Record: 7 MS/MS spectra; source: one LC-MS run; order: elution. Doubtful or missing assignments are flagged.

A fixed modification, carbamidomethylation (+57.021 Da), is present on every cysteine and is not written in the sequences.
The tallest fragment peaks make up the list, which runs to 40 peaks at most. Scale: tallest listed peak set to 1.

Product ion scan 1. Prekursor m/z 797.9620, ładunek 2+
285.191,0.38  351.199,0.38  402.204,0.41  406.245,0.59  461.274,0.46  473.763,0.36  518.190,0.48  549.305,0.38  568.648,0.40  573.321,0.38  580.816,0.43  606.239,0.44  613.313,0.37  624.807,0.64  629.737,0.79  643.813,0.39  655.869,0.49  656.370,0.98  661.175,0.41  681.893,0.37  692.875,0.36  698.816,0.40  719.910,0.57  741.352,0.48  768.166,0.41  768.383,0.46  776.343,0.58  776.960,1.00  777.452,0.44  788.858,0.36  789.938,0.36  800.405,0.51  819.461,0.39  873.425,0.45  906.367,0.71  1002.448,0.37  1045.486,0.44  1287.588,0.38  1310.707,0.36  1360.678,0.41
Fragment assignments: none
Putative IDs: no confident match

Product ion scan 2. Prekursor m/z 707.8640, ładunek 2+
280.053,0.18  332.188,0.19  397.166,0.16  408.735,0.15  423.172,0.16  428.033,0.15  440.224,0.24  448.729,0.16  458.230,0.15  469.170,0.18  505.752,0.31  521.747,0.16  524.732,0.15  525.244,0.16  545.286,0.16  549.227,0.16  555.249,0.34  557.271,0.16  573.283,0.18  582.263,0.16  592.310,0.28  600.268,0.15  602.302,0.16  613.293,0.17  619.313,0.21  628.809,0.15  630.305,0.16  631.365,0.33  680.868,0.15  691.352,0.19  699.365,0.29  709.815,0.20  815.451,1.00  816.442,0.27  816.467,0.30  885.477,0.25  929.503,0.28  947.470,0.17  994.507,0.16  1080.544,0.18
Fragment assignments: none
Putative IDs: not identified

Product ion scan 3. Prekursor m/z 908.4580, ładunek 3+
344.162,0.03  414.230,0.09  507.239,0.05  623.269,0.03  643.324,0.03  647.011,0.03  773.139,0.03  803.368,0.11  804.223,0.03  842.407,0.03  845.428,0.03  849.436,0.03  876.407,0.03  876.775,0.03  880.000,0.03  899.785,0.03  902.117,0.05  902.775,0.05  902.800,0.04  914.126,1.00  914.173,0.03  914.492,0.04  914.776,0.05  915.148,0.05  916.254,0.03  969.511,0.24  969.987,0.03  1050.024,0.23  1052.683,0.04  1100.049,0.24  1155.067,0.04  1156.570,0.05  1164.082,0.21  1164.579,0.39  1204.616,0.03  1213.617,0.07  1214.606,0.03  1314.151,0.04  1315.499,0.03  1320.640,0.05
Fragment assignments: none
Putative IDs: no confident match

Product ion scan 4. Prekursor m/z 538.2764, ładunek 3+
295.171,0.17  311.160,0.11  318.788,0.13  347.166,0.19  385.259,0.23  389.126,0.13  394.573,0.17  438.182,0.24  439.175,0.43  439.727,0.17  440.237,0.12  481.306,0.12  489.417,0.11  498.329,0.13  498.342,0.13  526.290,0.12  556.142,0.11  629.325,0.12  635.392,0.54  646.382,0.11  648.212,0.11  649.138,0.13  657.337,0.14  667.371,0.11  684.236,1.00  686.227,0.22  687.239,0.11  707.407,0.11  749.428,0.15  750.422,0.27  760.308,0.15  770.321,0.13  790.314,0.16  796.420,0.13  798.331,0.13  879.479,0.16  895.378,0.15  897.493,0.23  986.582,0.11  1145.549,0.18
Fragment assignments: 385.259 -> y3+, 498.342 -> y4+, 635.392 -> y5+, 750.422 -> y6+, 897.493 -> y7+, 629.325 -> y10++, 481.306 -> y4-NH3+
Putative IDs:
1) LGQGLCSFN[Deamidated]HLLPR (90%)

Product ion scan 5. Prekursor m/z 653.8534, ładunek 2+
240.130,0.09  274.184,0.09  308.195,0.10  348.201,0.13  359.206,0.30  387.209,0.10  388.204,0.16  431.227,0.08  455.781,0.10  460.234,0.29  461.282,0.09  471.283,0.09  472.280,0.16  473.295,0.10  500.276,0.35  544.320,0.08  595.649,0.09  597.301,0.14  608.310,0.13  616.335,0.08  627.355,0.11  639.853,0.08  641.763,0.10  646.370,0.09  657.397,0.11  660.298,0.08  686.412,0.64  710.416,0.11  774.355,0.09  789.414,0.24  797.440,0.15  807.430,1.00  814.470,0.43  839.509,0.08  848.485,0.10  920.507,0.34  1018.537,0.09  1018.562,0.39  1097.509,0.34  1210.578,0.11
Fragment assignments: 460.234 -> y5+, 597.301 -> y6+, 807.430 -> y8+, 920.507 -> y9+, 387.209 -> b4+, 500.276 -> b5+, 710.416 -> b7+, 616.335 -> b12++, 789.414 -> y8-H2O+, 359.206 -> a4+, 240.130 -> int. GS[Dehydrated]L, 348.201 -> int. PIH, 461.282 -> int. LPIH, 544.320 -> int. PIHPV
Putative IDs:
1) FGS[Dehydrated]LLPIHPVTSG (35%)

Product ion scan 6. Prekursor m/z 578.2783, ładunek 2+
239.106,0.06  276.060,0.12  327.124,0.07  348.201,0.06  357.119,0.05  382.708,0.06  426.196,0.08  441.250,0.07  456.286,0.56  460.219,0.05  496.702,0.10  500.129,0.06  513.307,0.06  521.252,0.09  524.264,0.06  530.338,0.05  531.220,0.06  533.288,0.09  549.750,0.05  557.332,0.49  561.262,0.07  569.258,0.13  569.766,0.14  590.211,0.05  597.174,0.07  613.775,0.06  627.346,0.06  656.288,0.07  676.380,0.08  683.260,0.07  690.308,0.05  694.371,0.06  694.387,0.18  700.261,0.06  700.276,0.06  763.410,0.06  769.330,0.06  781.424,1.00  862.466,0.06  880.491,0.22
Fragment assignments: 456.286 -> y4+, 557.332 -> y5+, 694.387 -> y6+, 781.424 -> y7+, 880.491 -> y8+, 276.060 -> b2+, 700.276 -> b6+, 676.380 -> y6-H2O+, 763.410 -> y7-H2O+, 382.708 -> y7-NH3++, 862.466 -> y8-H2O+, 357.119 -> b3-H2O+, 569.258 -> prec-H2O++, 569.766 -> prec-NH3++
Putative IDs:
1) DCVSHTPALR (99%)

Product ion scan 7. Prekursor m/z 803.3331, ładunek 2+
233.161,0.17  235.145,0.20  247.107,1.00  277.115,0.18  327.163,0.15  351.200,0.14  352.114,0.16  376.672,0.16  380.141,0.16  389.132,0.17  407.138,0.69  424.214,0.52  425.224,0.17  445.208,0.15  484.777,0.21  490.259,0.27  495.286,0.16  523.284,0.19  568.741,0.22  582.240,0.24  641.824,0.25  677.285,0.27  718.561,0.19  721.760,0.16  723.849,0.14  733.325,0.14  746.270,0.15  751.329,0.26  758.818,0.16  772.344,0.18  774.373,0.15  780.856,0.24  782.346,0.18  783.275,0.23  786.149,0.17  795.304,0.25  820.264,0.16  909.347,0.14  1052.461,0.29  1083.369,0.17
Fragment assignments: 247.107 -> y2+, 407.138 -> y3+, 783.275 -> y6+, 1083.369 -> y10+, 424.214 -> b3+, 523.284 -> b4+, 1052.461 -> b10+, 233.161 -> a2+
Putative IDs:
1) LFYVGDGANDFCPM (85%)

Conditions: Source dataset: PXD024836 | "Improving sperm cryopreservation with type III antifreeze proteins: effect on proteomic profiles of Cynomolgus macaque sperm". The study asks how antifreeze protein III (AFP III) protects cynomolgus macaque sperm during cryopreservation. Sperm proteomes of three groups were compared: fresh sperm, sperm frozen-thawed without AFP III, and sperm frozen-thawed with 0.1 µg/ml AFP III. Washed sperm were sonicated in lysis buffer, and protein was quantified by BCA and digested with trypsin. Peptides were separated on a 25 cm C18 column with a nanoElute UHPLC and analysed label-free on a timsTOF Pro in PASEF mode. Recorded for this sample: organism: Macaca fascicularis; material: sperm. Proteolysis was carried out with trypsin. Spectra from timsTOF Pro.